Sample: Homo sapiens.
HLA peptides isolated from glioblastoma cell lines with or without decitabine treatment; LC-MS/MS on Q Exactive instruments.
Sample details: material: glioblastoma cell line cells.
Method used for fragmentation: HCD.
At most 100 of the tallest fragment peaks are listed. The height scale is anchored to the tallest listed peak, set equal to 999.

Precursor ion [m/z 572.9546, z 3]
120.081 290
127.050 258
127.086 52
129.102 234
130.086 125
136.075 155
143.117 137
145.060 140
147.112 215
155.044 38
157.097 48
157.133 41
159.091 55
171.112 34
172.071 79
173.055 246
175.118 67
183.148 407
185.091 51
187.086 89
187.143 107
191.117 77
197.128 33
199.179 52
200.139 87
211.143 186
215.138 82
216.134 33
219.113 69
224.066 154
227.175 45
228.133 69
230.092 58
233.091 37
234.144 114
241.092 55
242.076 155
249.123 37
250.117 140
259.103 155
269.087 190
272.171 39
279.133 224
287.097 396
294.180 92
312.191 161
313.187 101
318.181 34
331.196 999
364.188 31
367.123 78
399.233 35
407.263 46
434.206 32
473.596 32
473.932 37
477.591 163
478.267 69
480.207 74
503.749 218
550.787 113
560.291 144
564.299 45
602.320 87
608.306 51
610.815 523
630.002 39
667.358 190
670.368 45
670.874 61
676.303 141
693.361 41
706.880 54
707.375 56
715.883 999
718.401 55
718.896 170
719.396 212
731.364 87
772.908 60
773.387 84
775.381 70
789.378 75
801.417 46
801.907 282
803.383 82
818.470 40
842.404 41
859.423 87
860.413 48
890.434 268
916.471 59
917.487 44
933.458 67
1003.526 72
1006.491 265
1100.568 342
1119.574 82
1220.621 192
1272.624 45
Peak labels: 120.081 = imm F, 129.102 = y1-18, 130.086 = y1-17, 145.060 = a2, 147.112 = y1, 155.044 = b2-18, 157.097 = y3-18^2, 172.071 = int GN, 173.055 = b2, 183.148 = int PI-28, 185.091 = int PS, 187.143 = int IT-28, 197.128 = int IT-18, 211.143 = int PI, 215.138 = int IT, 216.134 = y2-18, 234.144 = y2, 259.103 = a3, 269.087 = b3-18, 287.097 = b3, 294.180 = int PIT-18, 312.191 = int PIT, 313.187 = y3-18, 331.196 = y3, 367.123 = b4-17, 477.591 = y12^3, 480.207 = b5-17, 503.749 = y8^2, 560.291 = y9^2, 602.320 = y5, 610.815 = y10^2, 667.358 = y11^2, 706.880 = y12-18^2, 707.375 = y12-17^2, 715.883 = y12^2, 731.364 = y6, 772.908 = y13^2, 801.417 = y14^2, 842.404 = y7-17, 859.423 = y7, 1006.491 = y8, 1119.574 = y9, 1220.621 = y10
Hits:
- N(deam)GNPITIFQERDPSK (60%)
- NGN(deam)PITIFQERDPSK (35%)
Protein: Glyceraldehyde-3-phosphate dehydrogenase (GAPDH, P04406)
Precursor neutral mass: 1715.842 Da